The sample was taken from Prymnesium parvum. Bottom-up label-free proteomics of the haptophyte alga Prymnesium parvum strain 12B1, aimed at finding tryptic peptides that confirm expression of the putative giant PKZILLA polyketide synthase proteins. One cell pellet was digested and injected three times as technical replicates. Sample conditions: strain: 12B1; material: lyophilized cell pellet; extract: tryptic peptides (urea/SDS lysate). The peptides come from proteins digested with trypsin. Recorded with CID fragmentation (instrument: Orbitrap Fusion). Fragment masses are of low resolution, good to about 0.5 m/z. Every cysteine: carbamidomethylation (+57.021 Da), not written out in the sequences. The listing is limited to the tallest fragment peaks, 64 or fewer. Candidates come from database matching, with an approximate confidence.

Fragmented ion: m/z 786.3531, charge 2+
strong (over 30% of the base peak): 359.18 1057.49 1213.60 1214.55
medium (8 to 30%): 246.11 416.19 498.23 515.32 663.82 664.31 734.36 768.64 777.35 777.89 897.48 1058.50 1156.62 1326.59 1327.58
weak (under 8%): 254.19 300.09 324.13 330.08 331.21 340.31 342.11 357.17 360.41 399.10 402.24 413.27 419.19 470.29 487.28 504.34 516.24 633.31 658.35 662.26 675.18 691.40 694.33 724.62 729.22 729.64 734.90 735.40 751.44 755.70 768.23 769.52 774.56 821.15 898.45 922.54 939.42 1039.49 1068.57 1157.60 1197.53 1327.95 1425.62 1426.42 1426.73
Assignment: NMIGVCYTEEEVK
Conf.: firm, 99%
Calculated mass: 1570.7007 Da | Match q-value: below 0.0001 | Protein's organism: Prymnesium parvum | Precursor neutral mass: 1570.692 Da | Residues whose order the peaks leave open: N1-M2, E11-V12
Peak labels: 1213.60: y(10); 1057.49: y(8); 1214.55: y(10) iso1; 359.18: b(3); 663.82: y(11)^2; 1326.59: b(11) or y(11); 1058.50: y(8) iso1; 246.11: b(2) or y(2); 515.32: b(5); 897.48: y(7); 777.35: parent-H2O^2; 734.36: y(6); 1156.62: y(9); 416.19: b(4); 498.23: b(5)-NH3; 504.34: y(4); 658.35: b(6)-NH3; 1157.60: y(9) iso1; 1425.62: b(12); 633.31: y(5); 898.45: y(7) iso1; 342.11: b(3)-NH3; 516.24: b(5) iso1; 675.18: b(6); 331.21: a(3); 357.17: y(3)-H2O; 922.54: b(8)-NH3; 939.42: b(8); 1068.57: b(9); 1197.53: b(10); 1039.49: y(8)-H2O